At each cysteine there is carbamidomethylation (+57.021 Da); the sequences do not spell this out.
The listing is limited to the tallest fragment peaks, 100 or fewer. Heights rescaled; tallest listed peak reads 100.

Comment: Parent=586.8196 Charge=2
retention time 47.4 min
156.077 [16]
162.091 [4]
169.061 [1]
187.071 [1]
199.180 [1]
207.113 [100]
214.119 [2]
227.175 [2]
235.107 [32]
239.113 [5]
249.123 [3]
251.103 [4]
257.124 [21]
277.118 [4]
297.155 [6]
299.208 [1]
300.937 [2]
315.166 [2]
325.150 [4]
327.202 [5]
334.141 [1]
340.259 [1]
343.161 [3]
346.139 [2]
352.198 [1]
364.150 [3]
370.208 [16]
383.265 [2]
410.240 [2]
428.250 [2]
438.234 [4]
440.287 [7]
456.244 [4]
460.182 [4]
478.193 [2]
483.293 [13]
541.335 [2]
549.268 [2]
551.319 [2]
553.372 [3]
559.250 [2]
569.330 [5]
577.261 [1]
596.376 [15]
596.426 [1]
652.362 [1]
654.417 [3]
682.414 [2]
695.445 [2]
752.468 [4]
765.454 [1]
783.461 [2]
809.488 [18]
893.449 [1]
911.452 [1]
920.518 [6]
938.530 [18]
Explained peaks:
* 156.077 = y1
* 169.061 = EG-H2O internal
* 187.071 = EG internal
* 199.180 = II-CO internal
* 207.113 = a2
* 214.119 = GGV internal
* 227.175 = II internal
* 235.107 = b2
* 239.113 = y2-H2O
* 249.123 = FE-CO internal
* 257.124 = y2
* 277.118 = FE internal
* 327.202 = GGVI internal
* 334.141 = FEG internal
* 340.259 = III internal
* 343.161 = EGGV internal
* 346.139 = b3-H2O
* 352.198 = y3-H2O
* 364.150 = b3
* 370.208 = y3
* 383.265 = GVII internal
* 460.182 = b5-H2O
* 478.193 = b5
* 483.293 = y4
* 549.268 = a6
* 559.250 = b6-H2O
* 577.261 = b6
* 596.376 = y5
* 695.445 = y6
* 752.468 = y7
* 809.488 = y8
* 920.518 = y9-H2O
* 938.530 = y9
Putative peptide: SFEGGVIIITH [near certain]
Elemental formula: C54H85N13O16
Monoisotopic mass: 1171.6237 Da
Precursor error: +0.8 ppm
Intensity explained: 82%
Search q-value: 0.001
Termini: one end was not made by the enzyme
Residues the ladder does not order: S1-F2

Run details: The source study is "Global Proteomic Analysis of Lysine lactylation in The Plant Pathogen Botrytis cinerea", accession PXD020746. Proteome-wide survey of lysine lactylation in the necrotrophic plant pathogen Botrytis cinerea. Mycelial proteins from a pooled set of cultures were digested, lactylated peptides were enriched with a pan anti-lactyllysine antibody and identified by LC-MS/MS; there is no comparison between conditions. Conditions of this sample: organism: Botrytis cinerea; strain: B05.10; material: mycelium; genotype: wild type; medium: YEPD; extract: anti-lactyllysine enriched tryptic peptides. Proteolysis was carried out with trypsin. Instrument used: Q Exactive HF. Fragmentation used: HCD.